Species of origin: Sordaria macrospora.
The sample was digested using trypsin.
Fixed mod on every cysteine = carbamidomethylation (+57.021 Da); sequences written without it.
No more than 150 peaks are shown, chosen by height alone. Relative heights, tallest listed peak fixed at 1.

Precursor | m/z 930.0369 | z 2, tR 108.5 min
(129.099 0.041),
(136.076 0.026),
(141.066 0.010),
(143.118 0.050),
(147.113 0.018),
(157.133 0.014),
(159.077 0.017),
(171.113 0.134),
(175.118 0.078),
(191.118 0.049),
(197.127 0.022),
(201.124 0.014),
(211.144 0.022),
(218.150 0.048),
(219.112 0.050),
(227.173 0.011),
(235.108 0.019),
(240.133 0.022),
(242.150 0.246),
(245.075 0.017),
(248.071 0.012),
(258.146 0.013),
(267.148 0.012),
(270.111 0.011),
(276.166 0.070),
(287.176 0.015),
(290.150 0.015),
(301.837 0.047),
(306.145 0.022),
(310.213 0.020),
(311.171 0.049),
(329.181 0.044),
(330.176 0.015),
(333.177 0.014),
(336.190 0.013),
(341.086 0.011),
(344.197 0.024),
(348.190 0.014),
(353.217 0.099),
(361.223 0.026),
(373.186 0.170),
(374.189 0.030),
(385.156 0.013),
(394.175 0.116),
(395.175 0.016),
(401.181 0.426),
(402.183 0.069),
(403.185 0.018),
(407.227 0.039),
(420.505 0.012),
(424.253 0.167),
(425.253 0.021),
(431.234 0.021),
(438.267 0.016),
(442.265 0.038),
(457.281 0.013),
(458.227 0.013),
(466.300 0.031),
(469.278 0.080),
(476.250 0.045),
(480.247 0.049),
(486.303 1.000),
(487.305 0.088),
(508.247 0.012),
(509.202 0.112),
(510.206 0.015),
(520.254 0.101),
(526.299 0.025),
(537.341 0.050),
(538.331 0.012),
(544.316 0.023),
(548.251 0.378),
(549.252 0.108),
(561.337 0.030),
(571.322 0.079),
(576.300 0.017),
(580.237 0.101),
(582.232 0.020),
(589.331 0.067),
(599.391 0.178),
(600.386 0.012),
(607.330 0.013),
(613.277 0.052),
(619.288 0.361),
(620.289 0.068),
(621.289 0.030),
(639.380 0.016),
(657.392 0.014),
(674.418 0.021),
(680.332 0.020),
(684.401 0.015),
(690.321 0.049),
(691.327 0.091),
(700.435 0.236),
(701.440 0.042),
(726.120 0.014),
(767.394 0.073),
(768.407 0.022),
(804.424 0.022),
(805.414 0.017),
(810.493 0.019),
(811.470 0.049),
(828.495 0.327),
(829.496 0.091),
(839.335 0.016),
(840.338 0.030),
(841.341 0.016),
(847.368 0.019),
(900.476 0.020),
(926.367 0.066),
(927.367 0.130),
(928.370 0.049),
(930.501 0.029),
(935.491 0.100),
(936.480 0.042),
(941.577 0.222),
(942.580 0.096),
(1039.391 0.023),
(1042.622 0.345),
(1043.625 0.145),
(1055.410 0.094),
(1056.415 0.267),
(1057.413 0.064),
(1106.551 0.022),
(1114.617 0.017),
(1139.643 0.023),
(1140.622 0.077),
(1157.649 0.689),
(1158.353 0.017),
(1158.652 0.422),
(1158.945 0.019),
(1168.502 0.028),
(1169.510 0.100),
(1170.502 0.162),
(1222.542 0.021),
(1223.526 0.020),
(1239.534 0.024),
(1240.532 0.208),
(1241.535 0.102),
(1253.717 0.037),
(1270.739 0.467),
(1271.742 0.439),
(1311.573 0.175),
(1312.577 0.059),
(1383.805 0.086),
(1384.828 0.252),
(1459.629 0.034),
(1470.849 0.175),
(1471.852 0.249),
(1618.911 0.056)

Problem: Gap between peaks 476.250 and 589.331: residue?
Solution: Gap: 113.081 | Match: leucine or isoleucine (L/I) | Residue mass: 113.084

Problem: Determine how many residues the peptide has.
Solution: The peptide has 17 residues.

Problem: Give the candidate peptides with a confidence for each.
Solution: GLAFSLLDTLQTLPITR
Certainty: very high, 99%
Alternatives: none

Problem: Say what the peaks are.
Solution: y4 486.303, y10 1157.649, y11 1270.739, y11 iso1 1271.742, y10 iso1 1158.652, y9 1042.622, y7 828.495, y13 iso1 1471.852, b3 242.150, y6 700.435, y8 941.577, y5 599.391, y13 1470.849, y9 iso1 1043.625, b2 171.113, y8 iso1 942.580, y7 iso1 829.496, y4 iso1 487.305, y12 1383.805, y4-NH3 469.278, b6-H2O 571.322, y1 175.118, y10-NH3 1140.622, y2 276.166, b6 589.331, a2 143.118, int AF 219.112, y7-NH3 811.470, int AF-CO 191.118, b5 476.250, y6 iso1 701.440, y11-NH3 1253.717, a6 561.337, y10-H2O 1139.643, int LP 211.144, int AFS 306.145, b9-H2O 900.476, int FS 235.108, b7-H2O 684.401, int FSL 348.190, int SL 201.124, int DTLQ 458.227, int LL 227.173

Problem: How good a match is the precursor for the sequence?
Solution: A theoretical m/z of 930.0355 puts the error at +1.5 ppm.

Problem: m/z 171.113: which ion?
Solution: m/z 171.113 is b2: the first 2 residues (GL), charge 1+.

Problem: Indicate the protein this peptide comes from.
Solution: Uncharacterized protein (SMACR_10145, A0A8S8ZRT3), residues 59 to 75.

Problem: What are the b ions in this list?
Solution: b2, b3, b5 and b6.